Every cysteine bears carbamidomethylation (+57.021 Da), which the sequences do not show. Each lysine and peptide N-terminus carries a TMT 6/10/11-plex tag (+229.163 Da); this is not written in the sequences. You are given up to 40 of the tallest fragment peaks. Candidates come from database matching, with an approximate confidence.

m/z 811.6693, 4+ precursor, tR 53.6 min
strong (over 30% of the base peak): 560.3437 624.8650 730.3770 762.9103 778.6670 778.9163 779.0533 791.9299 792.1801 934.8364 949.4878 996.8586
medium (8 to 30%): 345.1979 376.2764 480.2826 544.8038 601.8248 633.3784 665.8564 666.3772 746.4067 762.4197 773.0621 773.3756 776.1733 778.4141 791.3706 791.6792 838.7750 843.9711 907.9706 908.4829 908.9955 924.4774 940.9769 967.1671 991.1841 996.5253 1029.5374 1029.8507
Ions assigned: y1 +K = 376.28 | y3 +QE = 633.38 | y4 +E = 762.42 | y5++ +K = 560.34 | y6++ +E = 624.87 | y17+++ = 967.17 | b1 +D = 345.20 | b4++ +KQE = 480.28 | b5++ +E = 544.80 | b6++ +N = 601.82 | b7++ +Q = 665.86 | b8++ +E = 730.38 | b11++ +LNQ = 907.97 | y7-H3PO4++ = 666.38 | y10-H3PO4++ = 843.97 | b12-H3PO4++ = 949.49
Peptide: DKQEENQELNQT(ph)EKEQEK (secure)
Modifications: phosphorylation on T12; Molecular formula: C122[13C]16H228N31[15N]4O51P; Precursor error: +0.1 ppm; Share of listed intensity explained: 39%; Bond coverage: 12 of 17; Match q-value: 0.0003; Taxon: Plasmodium falciparum; Measured neutral mass: 3242.648 Da

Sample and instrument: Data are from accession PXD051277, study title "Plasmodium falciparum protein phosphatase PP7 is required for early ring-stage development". Source organism: Plasmodium falciparum 3D7. Sample details: strain: 3D7 DiCre PP7-HA:loxP; material: schizonts (saponin-lysed parasite pellet); medium: RPMI 1640 with Albumax II in human erythrocytes; extract: SMOAC phosphopeptide enrichment, basic reversed-phase fractionation; tmt channels: vehicle (DMSO) vs rapamycin-induced PP7 disruption, 5 each; fraction: fraction 4. Proteins were cut into peptides with trypsin. Spectra were recorded on Orbitrap Eclipse using CID fragmentation.